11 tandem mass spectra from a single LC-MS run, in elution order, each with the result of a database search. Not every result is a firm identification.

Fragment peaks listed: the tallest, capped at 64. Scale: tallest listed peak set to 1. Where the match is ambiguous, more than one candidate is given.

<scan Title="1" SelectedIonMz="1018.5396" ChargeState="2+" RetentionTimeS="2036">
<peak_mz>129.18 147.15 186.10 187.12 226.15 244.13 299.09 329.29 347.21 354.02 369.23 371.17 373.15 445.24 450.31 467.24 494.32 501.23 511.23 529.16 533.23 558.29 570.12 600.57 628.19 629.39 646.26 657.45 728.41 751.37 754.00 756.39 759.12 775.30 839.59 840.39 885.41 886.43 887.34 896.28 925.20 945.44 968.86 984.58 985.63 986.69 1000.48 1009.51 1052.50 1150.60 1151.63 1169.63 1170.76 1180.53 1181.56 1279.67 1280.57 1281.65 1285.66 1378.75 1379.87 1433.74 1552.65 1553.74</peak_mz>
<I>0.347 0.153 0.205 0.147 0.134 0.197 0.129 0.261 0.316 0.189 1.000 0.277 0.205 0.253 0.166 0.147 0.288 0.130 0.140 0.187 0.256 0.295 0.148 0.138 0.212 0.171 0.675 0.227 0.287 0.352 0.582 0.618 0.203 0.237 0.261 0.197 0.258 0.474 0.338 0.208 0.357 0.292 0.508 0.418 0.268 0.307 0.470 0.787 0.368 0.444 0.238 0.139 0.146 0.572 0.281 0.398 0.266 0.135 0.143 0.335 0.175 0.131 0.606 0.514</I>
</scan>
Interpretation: VSGLGDKVEVGKDQEFTVK via the M+1 peak
Confidence: confident
Fragment annotation: y1-18 (129.18) | y1 (147.15) | b2 (187.12) | b3-18 (226.15) | b3 (244.13) | a4 or y3-18 (329.29) | y3 (347.21) | y4 (494.32) | a6 (501.23) | b6-18 (511.23) | b6 (529.16) | b7 (657.45) | a8 (728.41) | y6 (751.37) | y13^2+ (754.00) | b8 (756.39) | b9 (885.41) | y17^2+ (925.20) | y18^2+ (968.86) | b10 (984.58) | b10 13C (985.63) | p-18^2+ (1009.51) | y10 (1150.60) | b12 (1169.63) | y11 (1279.67) | y11 13C (1280.57) | y12 (1378.75) | y12 13C (1379.87)

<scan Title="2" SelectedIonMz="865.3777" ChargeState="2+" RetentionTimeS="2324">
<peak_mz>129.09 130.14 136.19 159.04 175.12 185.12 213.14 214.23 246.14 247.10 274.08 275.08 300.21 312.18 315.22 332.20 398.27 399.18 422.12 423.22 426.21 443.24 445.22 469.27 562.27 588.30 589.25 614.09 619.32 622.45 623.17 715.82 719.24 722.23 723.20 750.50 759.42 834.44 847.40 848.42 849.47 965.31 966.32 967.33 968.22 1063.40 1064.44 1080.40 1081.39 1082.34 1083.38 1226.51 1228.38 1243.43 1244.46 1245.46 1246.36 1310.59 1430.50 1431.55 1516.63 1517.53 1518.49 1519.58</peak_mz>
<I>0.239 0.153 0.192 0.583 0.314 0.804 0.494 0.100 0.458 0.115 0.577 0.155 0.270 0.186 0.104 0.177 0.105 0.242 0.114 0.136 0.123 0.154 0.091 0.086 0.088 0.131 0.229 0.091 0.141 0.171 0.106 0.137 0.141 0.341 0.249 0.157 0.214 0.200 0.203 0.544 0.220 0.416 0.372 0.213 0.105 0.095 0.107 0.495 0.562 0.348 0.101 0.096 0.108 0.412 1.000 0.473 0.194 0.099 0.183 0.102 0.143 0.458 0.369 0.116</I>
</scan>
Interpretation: LVSWYDNECGYSHR via the M+1 peak
Confidence: leaning
Other contenders: LVSWYDN[Deamidated]ECGYSHR - doubtful
Deamidation and a 13C precursor both add about 1 Da.
Protein match: Glyceraldehyde-3-phosphate dehydrogenase (XELAEV_18036725mg, A0A974H9R0)
Fragment annotation for the leading candidate: immonium Y (136.19) | immonium W (159.04) | y1 (175.12) | a2 (185.12) | b2 (213.14) | b3 (300.21) | y2 (312.18) | y3 (399.18) | y7^2+ (426.21) | b4-17 (469.27) | y4 (562.27) | y5 (619.32) | y10^2+ (622.45) | y6 (722.23) | y8 (965.31) | y9-17 (1063.40) | y9 (1080.40) | y10-17 (1226.51) | y10 (1243.43) | y12 (1516.63)

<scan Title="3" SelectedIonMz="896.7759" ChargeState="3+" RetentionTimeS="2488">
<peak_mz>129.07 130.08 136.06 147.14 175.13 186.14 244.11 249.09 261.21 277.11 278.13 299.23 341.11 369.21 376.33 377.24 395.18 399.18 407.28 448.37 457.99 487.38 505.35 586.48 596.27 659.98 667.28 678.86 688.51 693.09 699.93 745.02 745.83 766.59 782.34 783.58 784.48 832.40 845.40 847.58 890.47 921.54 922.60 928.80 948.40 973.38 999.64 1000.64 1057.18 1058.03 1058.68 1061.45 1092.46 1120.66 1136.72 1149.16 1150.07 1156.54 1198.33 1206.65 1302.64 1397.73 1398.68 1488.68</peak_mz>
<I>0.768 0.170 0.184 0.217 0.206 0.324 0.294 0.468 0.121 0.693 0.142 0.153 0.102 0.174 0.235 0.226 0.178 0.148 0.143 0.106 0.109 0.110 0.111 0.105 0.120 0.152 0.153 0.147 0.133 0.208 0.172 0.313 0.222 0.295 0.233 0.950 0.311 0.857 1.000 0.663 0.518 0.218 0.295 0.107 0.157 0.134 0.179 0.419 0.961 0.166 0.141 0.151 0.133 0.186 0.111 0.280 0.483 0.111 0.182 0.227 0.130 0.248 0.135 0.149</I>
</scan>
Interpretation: FELGKLMELHGEGGGTGKPAGDETGAK via the M+2 peak
Confidence: confident
Protein match: Small ribosomal subunit protein eS1A (rps3a-a, Q801S3)
Fragment annotation: y1-18 (129.07) | y1 (147.14) | a2 (249.09) | b2 (277.11) | y4 (376.33) | y10^2+ or y5-18 (487.38) | y5 (505.35) | y21^3+ (667.28) | b6 (688.51) | b12^2+ (693.09) | y17^2+ (745.02) | y24^3+ (766.59) | y9 (845.40) | b26^3+ or y26^3+ (847.58) | p-18^3+ (890.47) | b18^2+ (921.54) | b8 (948.40) | y10 (973.38) | b9 (1061.45) | y23^2+ (1120.66) | y24^2+ (1149.16) | b23^2+ (1156.54) | b24^2+ (1206.65) | y15 (1302.64) | y17 (1488.68)

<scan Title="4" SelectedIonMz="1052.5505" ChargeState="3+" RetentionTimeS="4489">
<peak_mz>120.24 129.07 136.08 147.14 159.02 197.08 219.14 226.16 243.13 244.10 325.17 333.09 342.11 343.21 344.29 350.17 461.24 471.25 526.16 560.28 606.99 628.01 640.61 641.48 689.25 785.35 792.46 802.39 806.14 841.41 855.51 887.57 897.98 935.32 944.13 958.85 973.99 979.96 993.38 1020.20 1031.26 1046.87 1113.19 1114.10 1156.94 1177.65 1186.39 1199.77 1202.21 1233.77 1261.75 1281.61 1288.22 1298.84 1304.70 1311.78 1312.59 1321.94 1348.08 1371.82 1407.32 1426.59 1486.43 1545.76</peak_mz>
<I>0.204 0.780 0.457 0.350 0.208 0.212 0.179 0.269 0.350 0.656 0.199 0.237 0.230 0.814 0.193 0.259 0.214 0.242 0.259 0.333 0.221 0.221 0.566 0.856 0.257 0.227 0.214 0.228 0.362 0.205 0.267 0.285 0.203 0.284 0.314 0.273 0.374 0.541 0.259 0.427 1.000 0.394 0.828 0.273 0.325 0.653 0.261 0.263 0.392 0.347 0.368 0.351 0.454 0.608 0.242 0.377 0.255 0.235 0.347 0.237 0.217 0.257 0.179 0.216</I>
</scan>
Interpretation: AFNQVEIKPEM[Oxidation]IGHYLGEFSITYKPVK via the M+1 peak
Confidence: confident
Fragment annotation: immonium F (120.24) | y1-18 (129.07) | immonium Y (136.08) | y1 (147.14) | b2 (219.14) | y3-18 (325.17) | b3 (333.09) | y3 (343.21) | b4 (461.24) | y4 (471.25) | b5 (560.28) | b6 (689.25) | b7-17 or y20^3+ (785.35) | b7 (802.39) | b14^2+ (806.14) | y14^2+ or b22^3+ (841.41) | b15^2+ (887.57) | b16^2+ (944.13) | y19^2+ (1113.19) | y21^2+ (1233.77) | y23^2+ (1348.08)

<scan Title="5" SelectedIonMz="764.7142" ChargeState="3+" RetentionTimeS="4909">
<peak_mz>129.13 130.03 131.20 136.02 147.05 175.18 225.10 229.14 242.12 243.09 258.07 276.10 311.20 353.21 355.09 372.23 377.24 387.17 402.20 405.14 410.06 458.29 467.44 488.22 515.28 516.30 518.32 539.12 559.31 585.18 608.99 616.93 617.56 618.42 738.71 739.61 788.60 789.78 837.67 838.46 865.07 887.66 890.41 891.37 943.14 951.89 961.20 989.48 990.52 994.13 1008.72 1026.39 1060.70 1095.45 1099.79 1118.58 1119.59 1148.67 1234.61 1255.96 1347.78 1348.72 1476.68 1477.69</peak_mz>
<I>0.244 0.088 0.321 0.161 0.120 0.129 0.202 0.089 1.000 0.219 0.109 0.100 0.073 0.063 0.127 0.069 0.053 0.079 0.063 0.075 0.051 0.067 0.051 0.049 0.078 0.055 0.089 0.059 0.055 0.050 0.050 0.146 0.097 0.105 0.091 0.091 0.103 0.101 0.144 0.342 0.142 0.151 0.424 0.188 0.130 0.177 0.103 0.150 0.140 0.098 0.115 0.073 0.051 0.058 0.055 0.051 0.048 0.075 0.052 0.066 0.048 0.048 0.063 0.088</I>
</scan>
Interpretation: LQIQC[Dioxidation]VVEDDKVGTDVLEEK
Confidence: fairly confident
Fragment annotation: y1-18 (129.13) | y1 (147.05) | b2-17 (225.10) | b2 (242.12) | y2-18 (258.07) | y2 (276.10) | b3 (355.09) | y3-18 (387.17) | y3 (405.14) | y4 (518.32) | y10^2+ (559.31) | y11^2+ (616.93) | y13^2+ (738.71) | y14^2+ (788.60) | y8 (890.41) | y8 13C (891.37) | y9 (989.48) | y12 (1347.78) | y12 13C (1348.72) | y13 (1476.68)

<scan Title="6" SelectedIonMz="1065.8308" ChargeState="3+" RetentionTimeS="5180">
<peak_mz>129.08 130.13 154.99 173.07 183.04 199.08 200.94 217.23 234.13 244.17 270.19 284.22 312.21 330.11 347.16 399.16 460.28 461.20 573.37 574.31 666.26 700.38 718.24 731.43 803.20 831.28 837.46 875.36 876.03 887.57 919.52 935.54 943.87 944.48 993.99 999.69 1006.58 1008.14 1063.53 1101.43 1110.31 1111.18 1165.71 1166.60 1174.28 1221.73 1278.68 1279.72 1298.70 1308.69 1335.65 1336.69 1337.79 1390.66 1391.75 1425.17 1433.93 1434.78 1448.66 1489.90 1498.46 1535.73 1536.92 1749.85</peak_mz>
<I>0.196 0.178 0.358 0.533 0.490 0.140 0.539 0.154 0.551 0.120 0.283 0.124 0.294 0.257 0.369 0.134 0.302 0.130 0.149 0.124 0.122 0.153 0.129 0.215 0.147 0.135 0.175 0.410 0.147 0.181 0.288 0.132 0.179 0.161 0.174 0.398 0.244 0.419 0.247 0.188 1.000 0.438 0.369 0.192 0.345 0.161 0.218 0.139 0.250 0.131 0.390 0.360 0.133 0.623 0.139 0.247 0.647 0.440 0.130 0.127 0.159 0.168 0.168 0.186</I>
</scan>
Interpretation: ESE[Dehydrated]SCDCLQGFQLTHSLGGGTGSGMGTLLISK
Confidence: doubtful
Other contenders: E[Dehydrated]SESCDCLQGFQLTHSLGGGTGSGMGTLLISK - doubtful; ESESCD[Dehydrated]CLQGFQLTHSLGGGTGSGMGTLLISK - doubtful; ES[Dehydrated]ESCDCLQGFQLTHSLGGGTGSGMGTLLISK - doubtful
The peaks do not settle the modification site.
Fragment annotation for the leading candidate: y1-18 (129.08) | b2-18 (199.08) | y2 (234.13) | y3-17 (330.11) | y3 (347.16) | y4 (460.28) | y5 (573.37) | b7-18 (718.24) | y7 (731.43) | b8-18 or b15^2+ (831.28) | y19^2+ (887.57) | y9 (919.52) | y20^2+ (943.87) | y30^3+ (993.99) | y10 (1006.58) | y21^2+ (1008.14) | y11 (1063.53) | y23^2+ (1110.31) | y24^2+ (1174.28) | y13 or y25-18^2+ (1221.73) | y14 (1278.68) | y14 13C (1279.72) | y15 (1335.65) | y15 13C (1336.69) | b29^2+ (1425.17) | y16 (1448.66) | y17 (1535.73) | y17 13C (1536.92)

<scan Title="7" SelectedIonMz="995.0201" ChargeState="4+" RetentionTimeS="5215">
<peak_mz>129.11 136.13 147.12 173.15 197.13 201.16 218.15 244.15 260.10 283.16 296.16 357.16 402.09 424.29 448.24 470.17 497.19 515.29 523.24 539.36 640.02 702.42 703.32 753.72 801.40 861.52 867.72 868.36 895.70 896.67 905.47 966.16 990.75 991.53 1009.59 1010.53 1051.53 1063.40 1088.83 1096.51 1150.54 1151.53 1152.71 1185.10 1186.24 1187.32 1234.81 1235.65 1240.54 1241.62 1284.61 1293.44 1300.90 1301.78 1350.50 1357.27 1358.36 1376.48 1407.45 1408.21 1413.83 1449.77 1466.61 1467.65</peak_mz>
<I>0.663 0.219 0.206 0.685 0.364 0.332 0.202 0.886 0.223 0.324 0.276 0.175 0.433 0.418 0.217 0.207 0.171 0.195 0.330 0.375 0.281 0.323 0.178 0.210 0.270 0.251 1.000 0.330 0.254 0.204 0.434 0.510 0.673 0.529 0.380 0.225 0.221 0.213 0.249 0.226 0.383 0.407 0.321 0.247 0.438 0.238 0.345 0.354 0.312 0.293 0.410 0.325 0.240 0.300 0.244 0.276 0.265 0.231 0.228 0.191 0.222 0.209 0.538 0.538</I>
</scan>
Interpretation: KEVIQDVTLHDLDVANARPQGGQDILSMMGQLMKPK via the M+1 peak
Confidence: confident
Fragment annotation: y1-18 (129.11) | y1 (147.12) | y2 (244.15) | b3 or b6^2+ (357.16) | b4 (470.17) | b11^2+ (640.02) | y7 (801.40) | b24^3+ or y16^2+ (867.72) | b25^3+ (905.47) | b18^2+ (1009.59) | y9 (1063.40) | y30^3+ (1088.83) | y10 or y21^2+ (1150.54) | y22^2+ (1186.24) | y23^2+ (1235.65) | y34^3+ (1240.54) | y24^2+ (1293.44) | b24^2+ (1300.90) | b25^2+ (1357.27) | y26^2+ (1407.45) | b26^2+ (1413.83)

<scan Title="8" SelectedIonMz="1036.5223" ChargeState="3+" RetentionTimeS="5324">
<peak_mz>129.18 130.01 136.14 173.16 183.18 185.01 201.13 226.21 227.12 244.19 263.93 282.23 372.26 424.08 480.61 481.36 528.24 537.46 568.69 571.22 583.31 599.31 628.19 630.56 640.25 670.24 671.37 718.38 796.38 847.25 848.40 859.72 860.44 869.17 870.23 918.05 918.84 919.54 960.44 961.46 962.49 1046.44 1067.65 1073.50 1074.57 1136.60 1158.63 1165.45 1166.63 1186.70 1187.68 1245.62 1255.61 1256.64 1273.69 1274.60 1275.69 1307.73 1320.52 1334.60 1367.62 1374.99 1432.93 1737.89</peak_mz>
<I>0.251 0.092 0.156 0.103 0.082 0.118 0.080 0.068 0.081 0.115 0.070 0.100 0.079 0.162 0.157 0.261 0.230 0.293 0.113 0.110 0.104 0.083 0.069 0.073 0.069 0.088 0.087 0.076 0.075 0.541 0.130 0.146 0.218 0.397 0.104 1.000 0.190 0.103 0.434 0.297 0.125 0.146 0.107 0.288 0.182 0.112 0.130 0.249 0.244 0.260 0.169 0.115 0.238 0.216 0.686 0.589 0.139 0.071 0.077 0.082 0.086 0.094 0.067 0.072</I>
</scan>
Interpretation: no confident match

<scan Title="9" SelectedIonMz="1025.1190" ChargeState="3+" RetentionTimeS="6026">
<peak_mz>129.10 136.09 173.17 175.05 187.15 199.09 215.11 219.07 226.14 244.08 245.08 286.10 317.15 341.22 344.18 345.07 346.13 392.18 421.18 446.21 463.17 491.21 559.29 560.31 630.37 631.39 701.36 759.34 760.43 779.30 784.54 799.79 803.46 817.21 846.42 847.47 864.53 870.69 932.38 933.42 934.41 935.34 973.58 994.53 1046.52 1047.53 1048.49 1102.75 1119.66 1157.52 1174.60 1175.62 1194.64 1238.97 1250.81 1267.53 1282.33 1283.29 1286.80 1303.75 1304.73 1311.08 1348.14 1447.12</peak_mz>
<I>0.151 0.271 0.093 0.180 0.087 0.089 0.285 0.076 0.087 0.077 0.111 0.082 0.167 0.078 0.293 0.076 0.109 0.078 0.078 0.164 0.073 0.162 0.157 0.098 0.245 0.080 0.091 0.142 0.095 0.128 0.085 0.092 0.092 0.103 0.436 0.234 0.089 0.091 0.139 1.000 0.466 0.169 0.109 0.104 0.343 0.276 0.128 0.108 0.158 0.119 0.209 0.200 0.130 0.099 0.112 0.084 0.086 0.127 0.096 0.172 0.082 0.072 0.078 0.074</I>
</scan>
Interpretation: VDEFPLC[Trioxidation]GHMVSDEYEQLSSEALEAAR
Confidence: leaning
Fragment annotation: immonium Y (136.09) | y1 (175.05) | a2 (187.15) | b2 (215.11) | y3 (317.15) | b3 (344.18) | y4 (446.21) | a4 (463.17) | b4 (491.21) | y5 (559.29) | y6 (630.37) | y6 13C (631.39) | b6 (701.36) | y7 (759.34) | y8 (846.42) | y8 13C (847.47) | y9 (933.42) | y9 13C (934.41) | y10 (1046.52) | y10 13C (1047.53) | y11 (1174.60) | y23-18^2+ (1283.29) | y12 (1303.75) | y12 13C (1304.73)

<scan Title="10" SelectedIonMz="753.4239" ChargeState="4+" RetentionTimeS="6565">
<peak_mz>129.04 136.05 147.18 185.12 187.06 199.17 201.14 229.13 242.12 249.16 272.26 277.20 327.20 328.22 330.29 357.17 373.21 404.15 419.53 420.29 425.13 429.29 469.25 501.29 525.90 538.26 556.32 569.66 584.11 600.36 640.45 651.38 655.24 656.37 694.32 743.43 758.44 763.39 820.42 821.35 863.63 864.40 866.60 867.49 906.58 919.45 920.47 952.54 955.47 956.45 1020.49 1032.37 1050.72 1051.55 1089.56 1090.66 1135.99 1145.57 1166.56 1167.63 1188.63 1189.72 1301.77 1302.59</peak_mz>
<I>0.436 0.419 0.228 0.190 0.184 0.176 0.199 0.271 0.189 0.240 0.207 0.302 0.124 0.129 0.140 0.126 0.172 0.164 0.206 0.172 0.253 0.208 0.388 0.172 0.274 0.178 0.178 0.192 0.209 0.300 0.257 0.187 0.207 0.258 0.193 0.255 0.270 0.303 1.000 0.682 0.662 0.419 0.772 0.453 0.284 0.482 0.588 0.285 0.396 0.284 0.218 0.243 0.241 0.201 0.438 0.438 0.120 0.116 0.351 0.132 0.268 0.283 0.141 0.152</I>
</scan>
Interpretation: KEVVEAVTVVETPPMVIVGIVGYVQTPR via the M+1 peak
Confidence: confident
Fragment annotation: immonium Y (136.05) | y3^2+ (187.06) | b4^2+ (229.13) | y2 (272.26) | b3 (357.17) | y3 (373.21) | y4 (501.29) | y5 (600.36) | y12^2+ (651.38) | b6 (656.37) | y6 (763.39) | y7 (820.42) | y7 13C (821.35) | y16^2+ (863.63) | y8 (919.45) | b9 (955.47) | b9 13C (956.45) | y10 (1089.56) | b11-17 (1166.56) | b11-17 13C (1167.63) | y11 (1188.63) | y12 (1301.77)

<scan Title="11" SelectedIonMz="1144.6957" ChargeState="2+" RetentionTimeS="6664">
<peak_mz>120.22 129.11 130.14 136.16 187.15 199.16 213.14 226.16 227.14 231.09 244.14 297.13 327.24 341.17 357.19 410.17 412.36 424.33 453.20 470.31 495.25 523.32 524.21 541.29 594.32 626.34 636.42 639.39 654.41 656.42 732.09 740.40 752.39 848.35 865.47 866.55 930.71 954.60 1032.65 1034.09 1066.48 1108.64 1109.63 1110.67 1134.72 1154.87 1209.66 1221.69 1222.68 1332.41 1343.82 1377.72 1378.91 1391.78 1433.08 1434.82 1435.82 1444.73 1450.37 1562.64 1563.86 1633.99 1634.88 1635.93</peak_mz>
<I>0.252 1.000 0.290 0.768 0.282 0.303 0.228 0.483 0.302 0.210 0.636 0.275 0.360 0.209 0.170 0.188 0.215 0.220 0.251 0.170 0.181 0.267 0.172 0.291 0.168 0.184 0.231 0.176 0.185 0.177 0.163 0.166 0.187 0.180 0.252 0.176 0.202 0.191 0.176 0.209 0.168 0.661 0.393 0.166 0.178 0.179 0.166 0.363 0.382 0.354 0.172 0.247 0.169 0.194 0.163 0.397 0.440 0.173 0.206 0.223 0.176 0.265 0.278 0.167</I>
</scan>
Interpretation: LLGGVTIAQGGVLPNIQSVLLPK via the M+1 peak
Confidence: confident
Fragment annotation: y1-18 (129.11) | a2 (199.16) | y2-18 (226.16) | y2 (244.14) | b4 (341.17) | y3 (357.19) | y4-17 (453.20) | y4 (470.31) | b6-18 (523.32) | b6 (541.29) | a7 (626.34) | b7-18 (636.42) | y6-17 (639.39) | b7 (654.41) | y6 (656.42) | b12 (1066.48) | y10 (1108.64) | y10 13C (1109.63) | y11 (1221.69) | y13 (1377.72) | y13 13C (1378.91) | y14 (1434.82) | y14 13C (1435.82) | y16 (1633.99) | y16 13C (1634.88)

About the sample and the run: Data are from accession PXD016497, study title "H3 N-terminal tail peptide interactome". Species: Xenopus laevis. Experimental condition: material: egg extract; extract: biotinylated H3.3 N-terminal tail peptide pull-down, streptavidin beads. Protease for the digest: trypsin. Fragment spectra were generated by HCD and measured on Orbitrap Fusion. The fragment scans are low resolution (about ±0.5 m/z).